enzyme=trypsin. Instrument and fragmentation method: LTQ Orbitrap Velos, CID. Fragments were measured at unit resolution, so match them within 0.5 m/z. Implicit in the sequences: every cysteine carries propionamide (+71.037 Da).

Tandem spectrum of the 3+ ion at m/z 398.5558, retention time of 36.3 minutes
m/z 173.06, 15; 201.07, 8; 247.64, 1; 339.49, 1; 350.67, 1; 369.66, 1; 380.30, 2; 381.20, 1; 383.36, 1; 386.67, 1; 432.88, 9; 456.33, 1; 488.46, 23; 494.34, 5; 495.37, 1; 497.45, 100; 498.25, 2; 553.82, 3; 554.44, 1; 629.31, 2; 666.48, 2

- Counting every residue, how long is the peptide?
  Its length is 11 residues.

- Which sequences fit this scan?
  SLEGELAPLHK (confidence 0.99)

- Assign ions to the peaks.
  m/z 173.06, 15 a(2); 201.07, 8 b(2); 247.64, 1 ?; 339.49, 1 ?; 350.67, 1 ?; 369.66, 1 ?; 380.30, 2 ?; 381.20, 1 ?; 383.36, 1 ?; 386.67, 1 ?; 432.88, 9 y(8) 2+; 456.33, 1 ?; 488.46, 23 y(9)-H2O 2+; 494.34, 5 y(4); 495.37, 1 y(4) iso1; 497.45, 100 y(9) 2+; 498.25, 2 ?; 553.82, 3 y(10) 2+; 554.44, 1 ?; 629.31, 2 b(6); 666.48, 2 ?

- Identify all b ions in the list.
  b2 and b6.

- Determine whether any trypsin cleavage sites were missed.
  Count: 0.